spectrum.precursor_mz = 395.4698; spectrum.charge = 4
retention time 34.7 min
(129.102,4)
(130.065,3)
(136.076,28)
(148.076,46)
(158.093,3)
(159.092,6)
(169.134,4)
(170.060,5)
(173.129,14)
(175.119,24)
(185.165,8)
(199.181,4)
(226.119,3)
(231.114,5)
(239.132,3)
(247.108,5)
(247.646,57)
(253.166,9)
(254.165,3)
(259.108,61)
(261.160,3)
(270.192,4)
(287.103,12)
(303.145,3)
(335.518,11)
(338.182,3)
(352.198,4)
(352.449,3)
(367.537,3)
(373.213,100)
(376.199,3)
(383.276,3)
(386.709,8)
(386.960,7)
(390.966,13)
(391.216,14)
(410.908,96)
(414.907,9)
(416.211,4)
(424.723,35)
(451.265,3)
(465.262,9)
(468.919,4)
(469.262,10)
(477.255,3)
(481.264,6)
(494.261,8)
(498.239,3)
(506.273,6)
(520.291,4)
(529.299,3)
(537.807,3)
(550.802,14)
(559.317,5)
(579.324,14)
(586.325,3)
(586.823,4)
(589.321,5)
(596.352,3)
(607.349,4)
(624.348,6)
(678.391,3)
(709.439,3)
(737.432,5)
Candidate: (+57.02)-QYLLRPQEYRR, probability 0.80; alternatively GRQYLLRPQEYR, probability 0.10
The evidence is split between these peptides.
Neutral mass: 1577.850 Da
Peak labels under the best match:
175.12 y1 +R
247.65 y3++ +YR
376.20 y5++ +QE
424.72 y6++ +P
335.52 y7+++ +R
559.32 y8++ +L
373.21 y8+++
410.91 y9+++ +L
465.26 y10+++ +Y
468.92 b10+++
477.26 y3-NH3
239.13 y3-NH3++
416.21 y6-NH3++
494.26 y7-NH3++
550.80 y8-NH3++
607.35 y9-NH3++
158.09 a1
390.97 parent-H2O++++
391.22 parent-NH3++++
226.12 internal PQ
270.19 internal LR
383.28 internal LLR
136.08 immonium Y

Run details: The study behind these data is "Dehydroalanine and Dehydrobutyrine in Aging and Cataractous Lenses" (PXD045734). Sample: Homo sapiens. The sample: material: lens fiber cells; extract: urea-insoluble fraction; lens region: inner nucleus. The protease used was trypsin. These are HCD spectra acquired on Q Exactive.